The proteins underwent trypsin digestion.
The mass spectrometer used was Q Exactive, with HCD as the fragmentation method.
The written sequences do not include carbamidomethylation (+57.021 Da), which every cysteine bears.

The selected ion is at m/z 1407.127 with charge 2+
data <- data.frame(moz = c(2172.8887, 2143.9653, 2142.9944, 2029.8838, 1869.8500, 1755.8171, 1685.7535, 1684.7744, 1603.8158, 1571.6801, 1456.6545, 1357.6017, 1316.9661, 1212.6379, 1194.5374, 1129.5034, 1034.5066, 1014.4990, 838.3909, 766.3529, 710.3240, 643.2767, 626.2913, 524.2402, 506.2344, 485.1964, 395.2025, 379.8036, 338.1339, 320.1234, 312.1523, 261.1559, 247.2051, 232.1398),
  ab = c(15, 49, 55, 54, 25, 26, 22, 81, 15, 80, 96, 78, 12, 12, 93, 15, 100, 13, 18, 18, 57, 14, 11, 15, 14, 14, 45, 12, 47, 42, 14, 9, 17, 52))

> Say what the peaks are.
{"y2": 232.1398, "y3": 395.2025, "y4": 524.2402, "y5": 710.3240, "y6": 838.3909, "y8": 1034.5066, "y9": 1194.5374, "y12": 1571.6801, "y13": 1684.7744, "y14": 1755.8171, "y15": 1869.8500, "y16": 2029.8838, "y17": 2142.9944, "b3": 338.1339, "b4": 485.1964, "b11": 1357.6017, "b12": 1456.6545, "y4-H2O": 506.2344, "b3-H2O": 320.1234, "b6-H2O": 766.3529}

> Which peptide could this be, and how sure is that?
1) SSYFWLCNALDVYCPVQWEYGR 99%

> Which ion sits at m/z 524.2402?
m/z 524.2402 = y4; the last 4 residues (EYGR), charge 1+.

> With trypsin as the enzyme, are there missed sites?
Zero missed sites.

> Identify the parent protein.
Glutamine--tRNA ligase (QARS1, P47897), residues 465 to 486.